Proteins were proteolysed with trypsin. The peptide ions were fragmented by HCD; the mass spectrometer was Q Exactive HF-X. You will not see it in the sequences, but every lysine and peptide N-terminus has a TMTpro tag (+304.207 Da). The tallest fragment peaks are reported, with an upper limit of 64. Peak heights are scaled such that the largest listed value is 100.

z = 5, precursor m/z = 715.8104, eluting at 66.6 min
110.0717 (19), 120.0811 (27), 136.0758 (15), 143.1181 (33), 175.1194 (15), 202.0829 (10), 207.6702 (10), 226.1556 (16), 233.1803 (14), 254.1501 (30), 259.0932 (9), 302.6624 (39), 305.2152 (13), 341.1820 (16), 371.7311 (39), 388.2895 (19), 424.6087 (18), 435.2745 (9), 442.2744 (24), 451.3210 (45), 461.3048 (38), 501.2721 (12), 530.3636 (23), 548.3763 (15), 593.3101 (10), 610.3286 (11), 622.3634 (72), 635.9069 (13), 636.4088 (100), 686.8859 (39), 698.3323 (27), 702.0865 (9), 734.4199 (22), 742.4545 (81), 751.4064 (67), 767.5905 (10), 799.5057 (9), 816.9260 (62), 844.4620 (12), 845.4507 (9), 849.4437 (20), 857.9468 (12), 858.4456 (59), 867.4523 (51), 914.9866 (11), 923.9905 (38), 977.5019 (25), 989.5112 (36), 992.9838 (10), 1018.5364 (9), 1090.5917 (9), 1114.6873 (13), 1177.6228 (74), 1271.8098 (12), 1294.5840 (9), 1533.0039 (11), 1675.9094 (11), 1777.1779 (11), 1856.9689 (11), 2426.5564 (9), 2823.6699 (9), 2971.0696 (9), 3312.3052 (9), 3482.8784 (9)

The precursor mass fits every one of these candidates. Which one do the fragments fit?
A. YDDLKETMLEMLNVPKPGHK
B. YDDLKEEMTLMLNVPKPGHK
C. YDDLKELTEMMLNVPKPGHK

Option: B; peptide: YDDLKEEMTLMLNVPKPGHK.

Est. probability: 99%
Peak assignments:
immonium H: 110.0717
immonium Y: 136.0758
internal EE: 259.0932
intact tag: 305.2152
y4++: 371.7311
y6+++: 424.6087
y1: 451.3210
internal PK: 530.3636
b5++: 622.3634
y6++: 636.4088
b6++: 686.8859
b3: 698.3323
y4: 742.4545
b7++: 751.4064
y9++: 799.5057
b8++: 816.9260
b9-H2O++: 858.4456
b9++: 867.4523
b10-H2O++: 914.9866
b10++: 923.9905
b11++: 989.5112
y6: 1271.8098